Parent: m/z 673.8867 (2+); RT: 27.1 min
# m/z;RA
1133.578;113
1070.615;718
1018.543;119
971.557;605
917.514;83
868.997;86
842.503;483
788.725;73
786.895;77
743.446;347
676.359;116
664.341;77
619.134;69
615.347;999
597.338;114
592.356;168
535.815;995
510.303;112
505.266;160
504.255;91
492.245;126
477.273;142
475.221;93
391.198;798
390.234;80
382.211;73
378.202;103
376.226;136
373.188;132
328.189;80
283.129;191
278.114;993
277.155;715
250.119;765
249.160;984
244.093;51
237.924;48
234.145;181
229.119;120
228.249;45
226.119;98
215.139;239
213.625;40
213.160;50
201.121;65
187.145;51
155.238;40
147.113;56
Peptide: YIVEVKPQGVSK, 0.99
PTMs: none
Theoretical neutral mass: 1345.7606 Da
Precursor mass error: -1.3 ppm
Cleavages seen: 9 of 11
Species: Arabidopsis thaliana
Stretches of unproven order: P7-Q8, G9-V10
Explained peaks:
mz,ion
147.113,y1
213.160,IV internal
226.119,PQ internal
229.119,VE internal
234.145,y2
249.160,a2
277.155,b2
328.189,VEV internal
376.226,b3
382.211,PQGV internal
390.234,y4
477.273,y9-H2O²⁺
505.266,b4
535.815,y10²⁺
592.356,y11²⁺
597.338,y6-H2O
615.347,y6
743.446,y7
842.503,y8
971.557,y9
1070.615,y10

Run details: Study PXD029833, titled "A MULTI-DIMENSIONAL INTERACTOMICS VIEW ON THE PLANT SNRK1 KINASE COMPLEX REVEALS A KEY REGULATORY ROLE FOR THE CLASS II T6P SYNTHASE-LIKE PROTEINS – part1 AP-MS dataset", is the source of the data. The sample comes from Arabidopsis thaliana. Digestion: trypsin.